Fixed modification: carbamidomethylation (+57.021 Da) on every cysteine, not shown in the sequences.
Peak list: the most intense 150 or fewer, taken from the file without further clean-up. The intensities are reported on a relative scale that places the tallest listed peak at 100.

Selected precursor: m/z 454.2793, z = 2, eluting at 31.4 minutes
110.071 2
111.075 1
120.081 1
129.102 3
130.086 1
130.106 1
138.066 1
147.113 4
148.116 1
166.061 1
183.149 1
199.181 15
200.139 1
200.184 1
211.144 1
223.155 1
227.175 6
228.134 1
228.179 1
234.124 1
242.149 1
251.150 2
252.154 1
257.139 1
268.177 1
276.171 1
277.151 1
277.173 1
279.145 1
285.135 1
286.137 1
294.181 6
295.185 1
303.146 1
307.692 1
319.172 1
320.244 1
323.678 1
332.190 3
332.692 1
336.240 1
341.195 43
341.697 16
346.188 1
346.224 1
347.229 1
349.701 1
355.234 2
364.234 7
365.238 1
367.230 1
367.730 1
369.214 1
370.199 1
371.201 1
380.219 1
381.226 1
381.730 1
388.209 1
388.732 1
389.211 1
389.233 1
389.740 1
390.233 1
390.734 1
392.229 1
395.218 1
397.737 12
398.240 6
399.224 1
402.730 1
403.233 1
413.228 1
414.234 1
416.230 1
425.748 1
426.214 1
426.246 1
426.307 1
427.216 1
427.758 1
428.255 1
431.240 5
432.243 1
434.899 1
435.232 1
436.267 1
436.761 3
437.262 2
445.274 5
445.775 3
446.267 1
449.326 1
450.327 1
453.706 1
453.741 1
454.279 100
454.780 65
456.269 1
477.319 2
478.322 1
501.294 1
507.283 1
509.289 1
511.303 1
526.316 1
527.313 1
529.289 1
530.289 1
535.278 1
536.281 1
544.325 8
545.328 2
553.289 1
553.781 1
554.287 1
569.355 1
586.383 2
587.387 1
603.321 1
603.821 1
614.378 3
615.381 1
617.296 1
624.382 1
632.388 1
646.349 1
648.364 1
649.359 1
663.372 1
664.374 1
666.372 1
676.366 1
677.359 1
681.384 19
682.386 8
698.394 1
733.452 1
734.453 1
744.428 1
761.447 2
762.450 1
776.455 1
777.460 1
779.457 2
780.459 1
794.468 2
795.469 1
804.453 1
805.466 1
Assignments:
147.113: y1 +K
294.181: y2 +F
431.240: y3 +H
544.325: y4 +L
681.384: y5 +H
341.195: y5²⁺
794.468: y6 +L
397.737: y6²⁺
227.175: b2 +LL
364.234: b3 +H
477.319: b4 +L
614.378: b5 +H
307.692: b5²⁺
761.447: b6 +F
381.226: b6²⁺
129.102: y1-H2O
130.086: y1-NH3
276.171: y2-H2O
413.228: y3-H2O
526.316: y4-H2O
346.224: b3-H2O
199.181: a2
336.240: a3
449.326: a4
586.383: a5
733.452: a6
445.274: precursor-H2O²⁺
454.279: precursor²⁺
223.155: int. LH-CO
251.150: int. LH
257.139: int. HF-CO
285.135: int. HF
388.209: int. HLH
501.294: int. LHLH
535.278: int. HLHF
110.071: immonium H
120.081: immonium F
111.075: immonium H isotope
130.106: y1-H2O isotope
148.116: y1 isotope
200.184: a2 isotope
228.179: b2 isotope
252.154: int. LH isotope
277.173: y2-H2O isotope
286.137: int. HF isotope
295.185: y2 isotope
341.697: y5²⁺ isotope
347.229: b3-H2O isotope
365.238: b3 isotope
381.730: b6²⁺ isotope
389.211: int. HLH isotope
398.240: y6²⁺ isotope
414.234: y3-H2O isotope
432.243: y3 isotope
445.775: precursor-H2O²⁺ isotope
450.327: a4 isotope
454.780: precursor²⁺ isotope
478.322: b4 isotope
536.281: int. HLHF isotope
545.328: y4 isotope
587.387: a5 isotope
615.381: b5 isotope
682.386: y5 isotope
734.453: a6 isotope
762.450: b6 isotope
795.469: y6 isotope
Assignment: LLHLHFK
Posterior probability: 99%
Chemical formula: C45H70N12O8 | Monoisotopic mass: 906.5440 Da | Precursor mass error: +0.1 ppm | Matched intensity: 92% | Backbone bonds with an ion: 6 of 6 | Neutral mass: 906.544 Da

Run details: Conditions of this sample: run type: standard. Precursors were fragmented using HCD. Sample: chemically synthesised peptides.